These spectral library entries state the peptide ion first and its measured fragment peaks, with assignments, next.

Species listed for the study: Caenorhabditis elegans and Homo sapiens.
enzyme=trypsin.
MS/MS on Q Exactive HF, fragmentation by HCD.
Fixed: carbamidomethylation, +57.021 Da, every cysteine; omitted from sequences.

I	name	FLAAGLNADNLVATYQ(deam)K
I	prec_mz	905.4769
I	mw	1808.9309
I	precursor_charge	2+
(233.165, 100) "a2"
(261.160, 100) "b2"
(332.197, 55) "b3"
(611.305, 50) "y5"
(1237.614, 30) "y11"
(540.268, 27) "y4"
(136.076, 23) "imm Y"
(710.377, 21) "y6"
(439.219, 20) "y3"
(147.113, 19) "y1"
(1052.533, 19) "y9"
(200.104, 19) "int(AAG)"
(258.145, 18) "y2-H2O"
(129.103, 17) "y1-H2O"
(1123.570, 17) "y10"
(1300.670, 17)
(329.124, 17)
(1407.710, 16) "y13"
(610.319, 14)
(937.510, 13) "y8"
(285.192, 13)
(130.087, 12) "y1-NH3"
(246.156, 12)
(313.187, 12) "int(LAAG)"
(432.263, 11) "a5"
(175.119, 11)
(275.173, 11)
(1478.751, 11) "y14"
(171.113, 10) "int(GL)"
(260.103, 10)
(681.321, 10)
(460.256, 10) "b5"
(228.135, 10) "int(LN)"
(823.461, 10) "y7"
(276.157, 10) "y2"
(183.150, 10)
(185.129, 10) "int(LA)"
(143.118, 9) "int(GL-CO)"
(389.218, 9)
(199.180, 9)
Estimated confidence: very strong, 98%